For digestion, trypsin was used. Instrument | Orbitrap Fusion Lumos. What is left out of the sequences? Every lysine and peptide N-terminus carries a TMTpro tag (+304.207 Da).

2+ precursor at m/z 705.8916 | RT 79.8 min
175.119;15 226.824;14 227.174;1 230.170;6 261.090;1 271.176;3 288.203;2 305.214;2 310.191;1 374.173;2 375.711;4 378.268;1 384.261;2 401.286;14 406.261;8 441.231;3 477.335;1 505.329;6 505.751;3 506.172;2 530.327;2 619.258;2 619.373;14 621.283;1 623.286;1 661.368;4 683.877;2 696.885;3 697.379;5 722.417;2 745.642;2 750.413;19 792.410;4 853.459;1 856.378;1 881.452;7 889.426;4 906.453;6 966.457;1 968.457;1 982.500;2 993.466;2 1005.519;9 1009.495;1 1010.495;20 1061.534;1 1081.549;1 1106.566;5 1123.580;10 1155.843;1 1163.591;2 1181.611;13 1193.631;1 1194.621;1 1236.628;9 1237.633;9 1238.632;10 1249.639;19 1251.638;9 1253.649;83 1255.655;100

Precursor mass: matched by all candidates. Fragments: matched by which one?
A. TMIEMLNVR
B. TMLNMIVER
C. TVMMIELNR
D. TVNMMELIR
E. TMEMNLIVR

TVNMMELIR, listed as D. Matches among the b and y ions: 3 for A, 3 for B, 5 for C, 15 for D and 3 for E.

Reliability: almost certain
Fragment ions:
175.119 y1
271.176 y2-NH3
288.203 y2
305.214 intact tag
374.173 int. MEL
378.268 a1
384.261 y3-NH3
401.286 y3
406.261 b1
477.335 a2
505.329 b2
506.172 int. NMME
530.327 y4
619.373 b3
661.368 y5
696.885 p-H2O++
697.379 p-NH3++
722.417 a4
750.413 b4
792.410 y6
853.459 a5
881.452 b5
889.426 y7-NH3
906.453 y7
982.500 a6
993.466 b6-NH3
1005.519 y8
1010.495 b6
1123.580 b7